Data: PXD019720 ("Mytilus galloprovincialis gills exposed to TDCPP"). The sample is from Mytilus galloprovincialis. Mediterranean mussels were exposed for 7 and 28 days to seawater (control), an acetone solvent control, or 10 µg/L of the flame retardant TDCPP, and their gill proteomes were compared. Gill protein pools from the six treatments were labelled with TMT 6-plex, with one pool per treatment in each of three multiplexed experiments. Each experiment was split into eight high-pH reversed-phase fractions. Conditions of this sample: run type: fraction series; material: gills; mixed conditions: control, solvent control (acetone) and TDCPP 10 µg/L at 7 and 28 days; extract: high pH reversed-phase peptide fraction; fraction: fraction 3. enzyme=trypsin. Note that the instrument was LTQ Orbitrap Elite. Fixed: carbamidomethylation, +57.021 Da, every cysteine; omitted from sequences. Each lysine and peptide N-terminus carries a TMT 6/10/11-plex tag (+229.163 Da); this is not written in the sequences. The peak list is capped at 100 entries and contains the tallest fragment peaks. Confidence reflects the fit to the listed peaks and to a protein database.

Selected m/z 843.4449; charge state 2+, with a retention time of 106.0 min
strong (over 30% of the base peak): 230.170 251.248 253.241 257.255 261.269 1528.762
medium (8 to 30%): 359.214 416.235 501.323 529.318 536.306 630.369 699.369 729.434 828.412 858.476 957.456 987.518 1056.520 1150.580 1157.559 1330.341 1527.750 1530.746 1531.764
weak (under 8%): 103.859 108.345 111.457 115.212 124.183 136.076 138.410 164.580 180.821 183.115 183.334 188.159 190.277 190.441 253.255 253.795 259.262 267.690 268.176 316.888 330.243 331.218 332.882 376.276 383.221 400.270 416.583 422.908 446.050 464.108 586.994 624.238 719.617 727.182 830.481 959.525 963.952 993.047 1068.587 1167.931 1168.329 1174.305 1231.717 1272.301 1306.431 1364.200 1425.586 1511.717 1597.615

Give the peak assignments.
136.076 imm(Y)
230.170 intact tag
331.218 a_1
359.214 b_1
376.276 y_1
416.235 b_2
501.323 a_3
529.318 b_3
536.306 y_2
630.369 b_4
699.369 y_3
729.434 b_5
828.412 y_4
830.481 a_6
858.476 b_6
957.456 y_5
959.525 a_7
987.518 b_7
1056.520 y_6
1150.580 b_8

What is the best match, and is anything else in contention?
1) EGITVEEYCK (0.99)

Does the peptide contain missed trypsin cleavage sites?
No, none.

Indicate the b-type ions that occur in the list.
b1, b2, b3, b4, b5, b6, b7 and b8.

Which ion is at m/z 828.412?
It is y_4 at m/z 828.412: the last 4 residues (EYCK), charge 1+.